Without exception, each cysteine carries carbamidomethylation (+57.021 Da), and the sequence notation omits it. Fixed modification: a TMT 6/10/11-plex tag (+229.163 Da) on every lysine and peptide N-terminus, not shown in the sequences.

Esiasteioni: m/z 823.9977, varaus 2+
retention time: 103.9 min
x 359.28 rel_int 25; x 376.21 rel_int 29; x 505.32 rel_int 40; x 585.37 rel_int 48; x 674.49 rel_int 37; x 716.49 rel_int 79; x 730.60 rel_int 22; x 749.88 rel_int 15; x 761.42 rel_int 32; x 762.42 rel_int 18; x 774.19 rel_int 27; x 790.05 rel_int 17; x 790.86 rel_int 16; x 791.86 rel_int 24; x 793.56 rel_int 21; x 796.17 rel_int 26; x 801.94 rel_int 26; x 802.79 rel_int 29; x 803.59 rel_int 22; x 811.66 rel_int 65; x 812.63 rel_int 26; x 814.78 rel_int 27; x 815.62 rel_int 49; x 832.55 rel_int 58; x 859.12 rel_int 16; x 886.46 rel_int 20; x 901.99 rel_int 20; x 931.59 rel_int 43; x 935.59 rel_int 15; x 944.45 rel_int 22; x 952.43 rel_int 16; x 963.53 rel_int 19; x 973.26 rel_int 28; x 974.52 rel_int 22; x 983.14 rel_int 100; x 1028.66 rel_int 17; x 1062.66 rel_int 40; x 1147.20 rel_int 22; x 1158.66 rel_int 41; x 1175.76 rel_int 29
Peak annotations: 376.21 -> y1; 674.49 -> y4; 761.42 -> y5; 832.55 -> y6; 931.59 -> y7; 1062.66 -> y8; 1175.76 -> y9; 359.28 -> b1; 585.37 -> b3; 716.49 -> b4; 886.46 -> b6; 1158.66 -> b9; 762.42 -> y5 isotope
Proposed peptide: EILMVASANIK (prob. 0.99)
Mods: only the fixed ones
Calculated monoisotopic mass: 1645.9843 Da
Cleavages seen: 9 of 10
Protein: DNA-directed RNA polymerase I subunit RPA1 (POLR1A, O95602)
Protein's organism: Homo sapiens
Order not fixed by the main ion series: A8-N9

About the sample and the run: Organism of origin: Homo sapiens. The sample: fraction: 2. Protease: trypsin. How were the spectra acquired? On Orbitrap Fusion Lumos, using CID. Fragment tolerance: 0.5 m/z.